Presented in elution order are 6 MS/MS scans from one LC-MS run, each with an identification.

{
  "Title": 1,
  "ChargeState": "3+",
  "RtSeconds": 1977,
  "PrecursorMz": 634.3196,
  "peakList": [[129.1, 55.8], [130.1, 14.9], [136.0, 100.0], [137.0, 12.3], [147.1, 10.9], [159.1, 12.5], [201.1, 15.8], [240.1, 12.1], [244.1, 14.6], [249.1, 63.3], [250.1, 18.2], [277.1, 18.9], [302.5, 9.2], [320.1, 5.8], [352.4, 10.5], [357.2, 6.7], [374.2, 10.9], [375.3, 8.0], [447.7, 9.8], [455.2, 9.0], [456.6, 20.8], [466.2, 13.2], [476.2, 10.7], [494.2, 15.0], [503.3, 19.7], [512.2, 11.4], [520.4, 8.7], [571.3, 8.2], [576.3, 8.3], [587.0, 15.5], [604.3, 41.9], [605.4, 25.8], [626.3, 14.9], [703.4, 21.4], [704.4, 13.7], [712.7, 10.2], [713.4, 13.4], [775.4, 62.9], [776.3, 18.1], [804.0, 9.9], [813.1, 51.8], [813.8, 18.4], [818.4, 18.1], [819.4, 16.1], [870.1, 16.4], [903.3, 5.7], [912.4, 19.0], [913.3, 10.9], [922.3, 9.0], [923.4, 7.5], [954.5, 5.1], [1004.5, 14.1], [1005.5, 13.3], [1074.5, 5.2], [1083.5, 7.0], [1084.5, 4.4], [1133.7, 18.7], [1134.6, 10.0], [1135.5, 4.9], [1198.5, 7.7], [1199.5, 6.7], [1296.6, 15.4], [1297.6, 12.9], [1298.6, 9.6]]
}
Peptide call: YLAEKYEWDVTEARK (very high, 99%)
PTMs: none
Molecular formula: C87H129N21O27
Backbone bonds with an ion: 9 of 14
Protein: Elongation factor 2 (eef2.1.L, Q7ZXP8)
Annotated peaks:
  147.1 y(1)+
  374.2 y(3)+
  503.3 y(4)+
  604.3 y(5)+
  703.4 y(6)+
  352.4 y(6)++
  818.4 y(7)+
  1004.5 y(8)+
  1296.6 y(10)+
  813.1 y(13)++
  277.1 b(2)+
  1083.5 b(8)+
  1198.5 b(9)+
  129.1 y(1)-H2O+
  357.2 y(3)-NH3+
  804.0 y(13)-H2O++
  249.1 a(2)+
  320.1 a(3)+
  136.0 Imm-Y
  159.1 Imm-W
  1084.5 b(8)+ isotope
  1199.5 b(9)+ isotope

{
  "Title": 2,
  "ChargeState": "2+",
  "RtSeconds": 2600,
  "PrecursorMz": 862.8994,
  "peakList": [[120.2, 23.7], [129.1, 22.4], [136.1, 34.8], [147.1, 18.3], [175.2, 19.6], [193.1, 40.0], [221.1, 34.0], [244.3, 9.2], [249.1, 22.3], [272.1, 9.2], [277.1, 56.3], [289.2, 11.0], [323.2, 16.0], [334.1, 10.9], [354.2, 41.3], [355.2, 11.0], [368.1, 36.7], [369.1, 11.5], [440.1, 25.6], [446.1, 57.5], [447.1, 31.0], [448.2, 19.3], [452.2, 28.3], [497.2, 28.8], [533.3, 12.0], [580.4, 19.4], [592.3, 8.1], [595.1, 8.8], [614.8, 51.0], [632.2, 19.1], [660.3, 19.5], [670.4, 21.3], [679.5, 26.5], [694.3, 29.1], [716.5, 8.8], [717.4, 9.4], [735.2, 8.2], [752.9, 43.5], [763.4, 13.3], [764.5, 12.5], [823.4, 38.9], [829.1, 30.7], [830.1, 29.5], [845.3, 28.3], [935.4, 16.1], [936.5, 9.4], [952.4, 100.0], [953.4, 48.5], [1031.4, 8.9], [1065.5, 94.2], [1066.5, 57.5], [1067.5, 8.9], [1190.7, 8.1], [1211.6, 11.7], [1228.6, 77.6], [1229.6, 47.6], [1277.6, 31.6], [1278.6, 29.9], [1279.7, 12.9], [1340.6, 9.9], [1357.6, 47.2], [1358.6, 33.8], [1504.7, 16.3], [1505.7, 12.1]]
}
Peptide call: GYFEYIEENKYNR (very high, 99%)
PTMs: none
Molecular formula: C79H109N19O25
Backbone bonds with an ion: 11 of 12
Annotated peaks:
  175.2 y(1)+
  289.2 y(2)+
  452.2 y(3)+
  580.4 y(4)+
  694.3 y(5)+
  823.4 y(6)+
  952.4 y(7)+
  1065.5 y(8)+
  533.3 y(8)++
  1228.6 y(9)+
  614.8 y(9)++
  1357.6 y(10)+
  679.5 y(10)++
  1504.7 y(11)+
  752.9 y(11)++
  221.1 b(2)+
  368.1 b(3)+
  497.2 b(4)+
  660.3 b(5)+
  1031.4 b(8)+
  272.1 y(2)-NH3+
  935.4 y(7)-NH3+
  1211.6 y(9)-NH3+
  1340.6 y(10)-NH3+
  670.4 y(10)-H2O++
  193.1 a(2)+
  632.2 a(5)+
  136.1 Imm-Y
  369.1 b(3)+ isotope
  936.5 y(7)-NH3+ isotope
  953.4 y(7)+ isotope
  1066.5 y(8)+ isotope
  1229.6 y(9)+ isotope
  1358.6 y(10)+ isotope
  1505.7 y(11)+ isotope

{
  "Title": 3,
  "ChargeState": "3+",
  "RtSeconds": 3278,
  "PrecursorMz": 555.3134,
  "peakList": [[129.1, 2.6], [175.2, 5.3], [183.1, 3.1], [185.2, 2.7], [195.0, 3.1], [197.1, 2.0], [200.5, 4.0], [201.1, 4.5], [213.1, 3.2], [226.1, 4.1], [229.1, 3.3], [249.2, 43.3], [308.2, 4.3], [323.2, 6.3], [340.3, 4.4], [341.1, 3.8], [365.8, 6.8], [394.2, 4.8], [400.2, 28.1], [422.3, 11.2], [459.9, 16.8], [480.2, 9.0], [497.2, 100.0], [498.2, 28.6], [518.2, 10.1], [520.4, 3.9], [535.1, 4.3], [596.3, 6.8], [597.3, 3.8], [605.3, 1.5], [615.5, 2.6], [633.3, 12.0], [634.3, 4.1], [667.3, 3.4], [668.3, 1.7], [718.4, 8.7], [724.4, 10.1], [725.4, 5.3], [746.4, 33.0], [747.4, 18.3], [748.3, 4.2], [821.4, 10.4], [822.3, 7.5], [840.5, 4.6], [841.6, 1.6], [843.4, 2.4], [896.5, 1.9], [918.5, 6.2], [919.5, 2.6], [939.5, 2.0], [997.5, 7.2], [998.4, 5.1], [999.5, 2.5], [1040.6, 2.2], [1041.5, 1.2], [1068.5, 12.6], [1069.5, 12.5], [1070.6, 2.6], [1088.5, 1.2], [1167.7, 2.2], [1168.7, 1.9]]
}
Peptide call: IDPLHGLPPGAVPPGAR (very high, 99%)
PTMs: none
Molecular formula: C76H122N22O20
Backbone bonds with an ion: 11 of 16
Annotated peaks:
  175.2 y(1)+
  400.2 y(4)+
  497.2 y(5)+
  249.2 y(5)++
  596.3 y(6)+
  667.3 y(7)+
  724.4 y(8)+
  821.4 y(9)+
  918.5 y(10)+
  459.9 y(10)++
  1088.5 y(12)+
  718.4 y(15)++
  633.3 b(6)+
  746.4 b(7)+
  843.4 b(8)+
  422.3 b(8)++
  997.5 b(10)+
  1068.5 b(11)+
  1167.7 b(12)+
  480.2 y(5)-NH3+
  498.2 y(5)+ isotope
  634.3 b(6)+ isotope
  668.3 y(7)+ isotope
  725.4 y(8)+ isotope
  747.4 b(7)+ isotope
  919.5 y(10)+ isotope
  998.4 b(10)+ isotope
  1168.7 b(12)+ isotope

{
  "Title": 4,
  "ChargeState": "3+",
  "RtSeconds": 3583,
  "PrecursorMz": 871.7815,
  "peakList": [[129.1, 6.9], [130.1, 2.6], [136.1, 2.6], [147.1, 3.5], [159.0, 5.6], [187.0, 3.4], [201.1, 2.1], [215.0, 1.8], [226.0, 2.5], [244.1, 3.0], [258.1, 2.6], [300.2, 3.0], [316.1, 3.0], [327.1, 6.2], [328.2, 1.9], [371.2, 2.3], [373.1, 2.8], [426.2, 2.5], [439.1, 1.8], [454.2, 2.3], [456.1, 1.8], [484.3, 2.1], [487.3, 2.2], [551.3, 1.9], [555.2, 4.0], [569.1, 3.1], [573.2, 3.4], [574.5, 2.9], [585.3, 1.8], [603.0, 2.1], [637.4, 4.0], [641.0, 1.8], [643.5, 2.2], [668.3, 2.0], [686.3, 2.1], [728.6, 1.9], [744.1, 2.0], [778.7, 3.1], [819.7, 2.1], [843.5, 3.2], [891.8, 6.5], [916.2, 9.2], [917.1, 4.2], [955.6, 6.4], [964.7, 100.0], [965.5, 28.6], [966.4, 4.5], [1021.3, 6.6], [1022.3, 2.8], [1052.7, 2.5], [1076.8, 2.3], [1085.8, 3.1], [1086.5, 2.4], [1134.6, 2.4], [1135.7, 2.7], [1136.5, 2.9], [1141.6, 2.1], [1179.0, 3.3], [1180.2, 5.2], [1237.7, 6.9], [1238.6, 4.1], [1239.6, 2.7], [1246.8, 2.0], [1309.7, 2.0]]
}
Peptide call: TGVSVEIPPSDSSSETVILRGEPEK (high, 90%)
PTMs: none
Molecular formula: C111H185N29O43
Backbone bonds with an ion: 8 of 24
Annotated peaks:
  147.1 y(1)+
  373.1 y(3)+
  1141.6 y(10)+
  916.2 y(17)++
  964.7 y(18)++
  1021.3 y(19)++
  1085.8 y(20)++
  159.0 b(2)+
  573.2 b(6)+
  686.3 b(7)+
  129.1 y(1)-H2O+
  327.1 b(4)-H2O+
  426.2 b(5)-H2O+
  555.2 b(6)-H2O+

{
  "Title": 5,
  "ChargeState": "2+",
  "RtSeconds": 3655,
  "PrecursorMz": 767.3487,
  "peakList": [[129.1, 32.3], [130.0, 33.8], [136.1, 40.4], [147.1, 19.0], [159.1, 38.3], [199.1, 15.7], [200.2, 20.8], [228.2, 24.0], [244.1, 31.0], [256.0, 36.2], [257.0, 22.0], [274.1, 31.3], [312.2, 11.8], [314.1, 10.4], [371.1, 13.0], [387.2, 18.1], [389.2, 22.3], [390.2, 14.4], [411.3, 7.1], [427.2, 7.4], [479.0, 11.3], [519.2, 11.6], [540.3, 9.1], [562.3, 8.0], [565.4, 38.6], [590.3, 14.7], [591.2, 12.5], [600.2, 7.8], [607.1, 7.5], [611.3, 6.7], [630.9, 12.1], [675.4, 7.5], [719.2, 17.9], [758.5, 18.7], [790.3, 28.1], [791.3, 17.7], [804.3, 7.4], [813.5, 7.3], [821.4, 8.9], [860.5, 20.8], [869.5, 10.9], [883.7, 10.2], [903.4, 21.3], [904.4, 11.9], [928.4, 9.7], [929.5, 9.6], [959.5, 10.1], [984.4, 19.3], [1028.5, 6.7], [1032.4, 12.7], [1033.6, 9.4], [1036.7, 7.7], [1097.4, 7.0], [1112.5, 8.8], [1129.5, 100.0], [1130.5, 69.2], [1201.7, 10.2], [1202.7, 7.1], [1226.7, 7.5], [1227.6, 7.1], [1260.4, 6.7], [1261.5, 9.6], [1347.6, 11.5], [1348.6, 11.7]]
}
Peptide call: WSMPELAEAEENK (very high, 99%)
PTMs: none
Molecular formula: C66H100N16O24S
Backbone bonds with an ion: 10 of 12
Annotated peaks:
  147.1 y(1)+
  519.2 y(4)+
  590.3 y(5)+
  719.2 y(6)+
  790.3 y(7)+
  903.4 y(8)+
  1032.4 y(9)+
  1129.5 y(10)+
  565.4 y(10)++
  1260.4 y(11)+
  630.9 y(11)++
  1347.6 y(12)+
  274.1 b(2)+
  129.1 y(1)-H2O+
  130.0 y(1)-NH3+
  244.1 y(2)-NH3+
  1112.5 y(10)-NH3+
  256.0 b(2)-H2O+
  387.2 b(3)-H2O+
  758.5 parent-H2O++
  791.3 y(7)+ isotope
  904.4 y(8)+ isotope
  1033.6 y(9)+ isotope
  1130.5 y(10)+ isotope
  1348.6 y(12)+ isotope

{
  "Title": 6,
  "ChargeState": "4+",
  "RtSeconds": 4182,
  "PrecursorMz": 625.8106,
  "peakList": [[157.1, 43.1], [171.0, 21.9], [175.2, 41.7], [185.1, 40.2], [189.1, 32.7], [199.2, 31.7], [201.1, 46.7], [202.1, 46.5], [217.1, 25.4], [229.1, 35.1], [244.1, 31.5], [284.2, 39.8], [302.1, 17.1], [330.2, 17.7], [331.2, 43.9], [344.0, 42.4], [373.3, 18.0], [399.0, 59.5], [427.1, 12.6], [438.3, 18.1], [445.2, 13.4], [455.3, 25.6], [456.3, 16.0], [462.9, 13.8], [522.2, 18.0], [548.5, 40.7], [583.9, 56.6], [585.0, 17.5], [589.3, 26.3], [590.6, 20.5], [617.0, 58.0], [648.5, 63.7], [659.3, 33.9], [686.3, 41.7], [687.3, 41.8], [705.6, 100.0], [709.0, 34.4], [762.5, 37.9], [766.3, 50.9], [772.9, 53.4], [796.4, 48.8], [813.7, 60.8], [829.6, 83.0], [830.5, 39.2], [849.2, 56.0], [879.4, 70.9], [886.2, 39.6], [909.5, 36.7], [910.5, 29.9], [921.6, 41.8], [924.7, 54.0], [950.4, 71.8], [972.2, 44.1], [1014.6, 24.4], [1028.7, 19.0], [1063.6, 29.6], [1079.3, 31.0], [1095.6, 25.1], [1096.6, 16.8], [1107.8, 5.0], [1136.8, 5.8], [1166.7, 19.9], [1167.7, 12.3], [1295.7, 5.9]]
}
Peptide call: VEDMSELACLNEASVLHNLKER (very high, 99%)
PTMs: none
Molecular formula: C104H174N30O37S2
Backbone bonds with an ion: 13 of 21
Annotated peaks:
  175.2 y(1)+
  217.1 y(3)++
  659.3 y(5)+
  330.2 y(5)++
  796.4 y(6)+
  909.5 y(7)+
  455.3 y(7)++
  1095.6 y(9)+
  548.5 y(9)++
  1166.7 y(10)+
  583.9 y(10)++
  1295.7 y(11)+
  648.5 y(11)++
  705.6 y(12)++
  813.7 y(14)++
  849.2 y(15)++
  1079.3 y(19)++
  1136.8 y(20)++
  229.1 b(2)+
  344.0 b(3)+
  438.3 b(8)++
  921.6 b(17)++
  157.1 y(1)-H2O+
  201.1 a(2)+
  1096.6 y(9)+ isotope
  1167.7 y(10)+ isotope

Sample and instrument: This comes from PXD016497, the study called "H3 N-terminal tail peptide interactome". The sample derives from Xenopus laevis. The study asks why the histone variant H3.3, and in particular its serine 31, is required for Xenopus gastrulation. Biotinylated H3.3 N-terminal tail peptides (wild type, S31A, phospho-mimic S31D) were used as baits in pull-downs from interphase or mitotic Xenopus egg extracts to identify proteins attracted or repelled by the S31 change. The sample: material: egg extract; extract: biotinylated H3.3 N-terminal tail peptide pull-down, streptavidin beads. The protein sample was treated with trypsin for digestion. Data were collected with HCD fragmentation on Orbitrap Fusion. Fragment masses are of low resolution, good to about 0.5 m/z.